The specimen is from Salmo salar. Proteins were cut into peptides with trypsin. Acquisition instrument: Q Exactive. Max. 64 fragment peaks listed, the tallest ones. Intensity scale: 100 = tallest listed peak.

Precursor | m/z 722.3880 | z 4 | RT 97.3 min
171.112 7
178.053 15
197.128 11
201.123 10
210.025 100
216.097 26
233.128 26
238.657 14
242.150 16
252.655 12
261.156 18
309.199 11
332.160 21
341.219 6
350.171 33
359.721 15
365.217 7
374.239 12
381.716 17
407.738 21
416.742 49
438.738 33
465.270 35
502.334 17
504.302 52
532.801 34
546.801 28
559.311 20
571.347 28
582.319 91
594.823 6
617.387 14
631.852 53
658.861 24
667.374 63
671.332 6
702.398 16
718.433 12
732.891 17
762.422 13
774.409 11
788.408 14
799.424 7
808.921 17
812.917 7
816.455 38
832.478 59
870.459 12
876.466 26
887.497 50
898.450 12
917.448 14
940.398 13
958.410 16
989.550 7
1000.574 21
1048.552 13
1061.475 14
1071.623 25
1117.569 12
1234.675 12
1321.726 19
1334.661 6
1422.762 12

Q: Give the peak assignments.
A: 171.112 int(AV), 216.097 int(TN), 242.150 int(AVA), 252.655 b4^2+, 261.156 y2, 309.199 b5^2+, 332.160 int(PYA), 359.721 b6^2+, 374.239 y3, 407.738 b7-18^2+, 416.742 b7^2+, 465.270 b8^2+, 502.334 y4, 504.302 b4, 546.801 b9^2+, 582.319 b10^2+, 617.387 b5, 631.852 b11^2+, 658.861 b12-17^2+, 667.374 b12^2+, 718.433 b6, 732.891 b13^2+, 774.409 b14-18^2+, 799.424 y7-17, 812.917 y15^2+, 816.455 y7, 832.478 b7, 870.459 y8-17, 887.497 y8, 1000.574 y9, 1071.623 y10, 1234.675 y11, 1422.762 y13

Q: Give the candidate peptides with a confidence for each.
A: RLPHLTNPYAVAMTSYALANAEKLNK - 0.99

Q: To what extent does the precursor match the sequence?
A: The m/z calculates to 722.3878, so the error is +0.2 ppm.

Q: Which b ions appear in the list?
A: b4, b5, b6, b7, b8, b9, b10, b11, b12 and b13.